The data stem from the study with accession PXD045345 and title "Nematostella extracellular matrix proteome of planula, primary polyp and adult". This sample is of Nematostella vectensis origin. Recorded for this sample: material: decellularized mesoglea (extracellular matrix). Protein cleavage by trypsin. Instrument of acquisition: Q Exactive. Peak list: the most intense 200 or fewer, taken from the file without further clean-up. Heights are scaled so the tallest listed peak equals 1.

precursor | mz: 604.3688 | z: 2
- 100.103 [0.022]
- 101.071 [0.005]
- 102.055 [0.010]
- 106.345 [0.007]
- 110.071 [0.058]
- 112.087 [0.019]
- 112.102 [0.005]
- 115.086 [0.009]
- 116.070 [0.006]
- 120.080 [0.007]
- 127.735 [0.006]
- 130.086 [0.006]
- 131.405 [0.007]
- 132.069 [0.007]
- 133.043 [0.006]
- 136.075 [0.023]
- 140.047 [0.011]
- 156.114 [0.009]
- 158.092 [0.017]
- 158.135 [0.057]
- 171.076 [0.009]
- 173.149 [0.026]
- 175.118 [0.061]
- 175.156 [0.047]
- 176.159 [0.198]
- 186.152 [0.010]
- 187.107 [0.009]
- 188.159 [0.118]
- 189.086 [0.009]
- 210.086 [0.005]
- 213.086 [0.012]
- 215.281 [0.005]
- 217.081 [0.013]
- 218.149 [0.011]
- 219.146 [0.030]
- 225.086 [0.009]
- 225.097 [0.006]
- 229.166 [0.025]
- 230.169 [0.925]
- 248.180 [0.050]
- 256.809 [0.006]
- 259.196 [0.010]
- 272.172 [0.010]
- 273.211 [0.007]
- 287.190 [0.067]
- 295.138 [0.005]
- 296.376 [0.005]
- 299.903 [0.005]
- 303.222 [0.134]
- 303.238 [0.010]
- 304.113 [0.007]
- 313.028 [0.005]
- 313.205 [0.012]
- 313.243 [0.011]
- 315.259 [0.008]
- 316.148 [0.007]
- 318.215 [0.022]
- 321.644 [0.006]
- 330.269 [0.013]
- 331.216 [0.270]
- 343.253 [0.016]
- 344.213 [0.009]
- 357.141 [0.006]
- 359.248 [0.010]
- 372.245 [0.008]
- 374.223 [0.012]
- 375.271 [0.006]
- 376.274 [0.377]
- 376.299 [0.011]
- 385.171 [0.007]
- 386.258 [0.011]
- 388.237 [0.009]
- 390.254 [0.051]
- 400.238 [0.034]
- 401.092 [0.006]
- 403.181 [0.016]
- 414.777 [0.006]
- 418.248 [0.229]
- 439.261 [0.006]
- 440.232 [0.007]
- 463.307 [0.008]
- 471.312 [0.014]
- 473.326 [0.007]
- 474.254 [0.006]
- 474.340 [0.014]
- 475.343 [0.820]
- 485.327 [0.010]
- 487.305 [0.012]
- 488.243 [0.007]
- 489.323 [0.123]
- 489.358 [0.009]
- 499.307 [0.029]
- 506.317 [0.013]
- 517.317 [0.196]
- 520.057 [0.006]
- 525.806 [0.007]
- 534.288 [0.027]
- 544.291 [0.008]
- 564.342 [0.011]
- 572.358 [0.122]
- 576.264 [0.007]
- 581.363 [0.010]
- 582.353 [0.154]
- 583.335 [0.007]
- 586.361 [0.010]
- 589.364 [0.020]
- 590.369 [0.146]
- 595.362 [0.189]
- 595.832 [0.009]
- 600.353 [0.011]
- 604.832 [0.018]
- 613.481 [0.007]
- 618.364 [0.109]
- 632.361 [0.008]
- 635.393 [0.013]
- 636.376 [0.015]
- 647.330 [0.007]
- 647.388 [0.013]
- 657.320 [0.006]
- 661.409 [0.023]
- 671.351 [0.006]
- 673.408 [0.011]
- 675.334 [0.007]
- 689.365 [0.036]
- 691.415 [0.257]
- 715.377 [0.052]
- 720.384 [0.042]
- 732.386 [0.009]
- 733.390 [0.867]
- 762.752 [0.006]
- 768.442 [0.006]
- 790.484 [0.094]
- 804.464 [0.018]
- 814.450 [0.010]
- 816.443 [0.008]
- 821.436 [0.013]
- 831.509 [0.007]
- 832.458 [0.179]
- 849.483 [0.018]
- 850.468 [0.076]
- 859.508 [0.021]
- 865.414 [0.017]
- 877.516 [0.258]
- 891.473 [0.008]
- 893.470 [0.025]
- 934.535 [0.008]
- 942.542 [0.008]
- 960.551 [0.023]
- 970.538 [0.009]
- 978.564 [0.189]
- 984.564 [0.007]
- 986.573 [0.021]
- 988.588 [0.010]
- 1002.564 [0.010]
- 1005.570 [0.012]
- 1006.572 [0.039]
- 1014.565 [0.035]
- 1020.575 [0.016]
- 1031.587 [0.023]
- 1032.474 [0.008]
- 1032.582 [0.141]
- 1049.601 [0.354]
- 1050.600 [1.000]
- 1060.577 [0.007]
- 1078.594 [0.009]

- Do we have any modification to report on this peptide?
  Yes, a TMT 6/10/11-plex tag on the N-terminus and a TMT 6/10/11-plex tag on K7.

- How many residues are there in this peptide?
  Its length is 7 residues.

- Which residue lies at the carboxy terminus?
  Lysine (K)

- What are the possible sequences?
  (+229.16)-TSVTDVK(+229.16)
Confidence: very high, 99%

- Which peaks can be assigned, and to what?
  376.274 = y1; 475.343 = y2; 590.369 = y3; 691.415 = y4; 790.484 = y5; 877.516 = y6; 439.261 = y6^2; 331.216 = b1; 418.248 = b2; 517.317 = b3; 618.364 = b4; 733.390 = b5; 832.458 = b6; 359.248 = y1-NH3; 572.358 = y3-H2O; 673.408 = y4-H2O; 859.508 = y6-H2O; 400.238 = b2-H2O; 499.307 = b3-H2O; 600.353 = b4-H2O; 715.377 = b5-H2O; 814.450 = b6-H2O; 303.222 = a1; 390.254 = a2; 489.323 = a3; 804.464 = a6; 595.362 = prec-H2O^2; 187.107 = internal SV; 189.086 = internal TD-CO; 217.081 = internal TD; 316.148 = internal VTD; 403.181 = internal SVTD; 230.169 = whole tag

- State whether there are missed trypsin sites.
  No.

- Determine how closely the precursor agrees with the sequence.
  The mass error is +0.4 ppm, as the calculated m/z is 604.3686.